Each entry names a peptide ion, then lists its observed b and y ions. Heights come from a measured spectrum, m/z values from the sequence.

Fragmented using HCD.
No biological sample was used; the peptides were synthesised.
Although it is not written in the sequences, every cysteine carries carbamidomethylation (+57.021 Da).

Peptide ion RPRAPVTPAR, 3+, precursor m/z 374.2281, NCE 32
172.108		14 "y3++"
175.119		74 "y1"
205.635		56 "b3++"
222.632		4 "y4++"
241.153		12 "b4++"
246.156		14 "y2"
254.161		11 "b2"
289.680		4 "b5++"
320.692		7 "y6++"
339.214		11 "b6++"
343.209		81 "y3"
389.738		49 "b7++"
410.262		2 "b3"
434.262		7 "y8++"
438.264		9 "b8++"
444.257		64 "y4"
473.783		29 "b9++"
481.299		1 "b4"
482.788		100 "y9++"
543.325		19 "y5"
578.352		3 "b5"
640.378		44 "y6"
677.421		1 "b6"
711.415		20 "y7"

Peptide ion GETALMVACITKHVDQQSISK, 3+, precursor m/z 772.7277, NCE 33
147.113		44 "y1"
187.071		72 "b2"
234.145		49 "y2"
288.119		60 "b3"
347.229		15 "y3"
359.156		28 "b4"
434.261		27 "y4"
472.240		15 "b5"
521.270		13 "y9++"
690.378		34 "y6"
805.405		34 "y7"
807.917		75 "y14++"
857.451		100 "y15++"
904.473		36 "y8"
922.971		95 "y16++"
979.514		86 "y17++"
1015.032		22 "y18++"
1041.532		66 "y9"
1065.556		17 "y19++"
1169.627		13 "y10"
1270.675		36 "y11"
1383.759		14 "y12"
1543.790		16 "y13"

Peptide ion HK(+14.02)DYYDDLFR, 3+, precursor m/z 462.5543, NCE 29
140.592		2 "b2++"
175.119		20 "y1"
198.106		12 "b3++"
218.139		3 "y3++"
279.637		14 "b4++"
280.177		9 "b2"
322.187		47 "y2"
361.169		16 "b5++"
395.204		22 "b3"
414.698		1 "y6++"
418.682		81 "b6++"
435.271		63 "y3"
476.196		55 "b7++"
532.738		2 "b8++"
550.298		75 "y4"
558.267		31 "b4"
624.798		17 "y9++"
665.325		100 "y5"
721.330		9 "b5"
828.389		11 "y6"
836.357		5 "b6"
951.384		12 "b7"
991.452		3 "y7"
1064.468		2 "b8"

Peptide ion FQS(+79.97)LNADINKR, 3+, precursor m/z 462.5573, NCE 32
175.119		41 "y1"
209.132		5 "y3++"
265.674		27 "y4++"
276.134		30 "b2"
303.214		18 "y2"
323.188		16 "y5++"
358.706		25 "y6++"
415.728		45 "y7++"
417.257		90 "y3"
443.133		7 "b3"
472.270		16 "y8++"
530.341		82 "y4"
555.769		4 "y9++"
645.368		100 "y5"
670.260		7 "b5"
716.405		87 "y6"
830.448		48 "y7"
943.532		6 "y8"

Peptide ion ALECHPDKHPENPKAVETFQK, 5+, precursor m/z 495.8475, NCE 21
185.128		100 "b2"
463.245		50 "y12+++"
508.932		20 "y13+++"
551.630		50 "y14+++"
622.323		30 "y16+++"
652.330		20 "y5"
668.010		20 "y17+++"
694.364		30 "y12++"

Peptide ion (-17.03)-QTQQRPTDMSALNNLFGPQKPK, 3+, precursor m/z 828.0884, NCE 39
147.113		17 "y1"
213.087		9 "b2"
244.166		43 "y2"
313.156		3 "b5++"
341.146		9 "b3"
372.261		17 "y3"
469.204		8 "b4"
469.720		8 "b8++"
500.319		2 "y4"
578.756		5 "b10++"
625.305		42 "b5"
654.393		31 "y6"
801.462		23 "y7"
823.406		9 "b7"
841.402		4 "b15++"
914.546		6 "y8"
938.433		100 "b8"
1028.589		7 "y9"
1069.473		15 "b9"
1142.632		5 "y10"
1156.505		24 "b10"
1227.542		45 "b11"
1340.626		10 "b12"
1454.669		5 "b13"
1568.712		5 "b14"

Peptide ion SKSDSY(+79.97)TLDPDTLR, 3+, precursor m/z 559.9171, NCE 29
175.119		7 "y1"
216.134		3 "b2"
288.203		3 "y2"
301.169		58 "y5++"
358.682		12 "y6++"
389.251		13 "y3"
504.278		22 "y4"
505.225		8 "b5"
601.330		100 "y5"
716.357		32 "y6"
748.255		10 "b6"
829.441		3 "y7"
849.303		35 "b7"
962.387		8 "b8"
1077.414		18 "b9"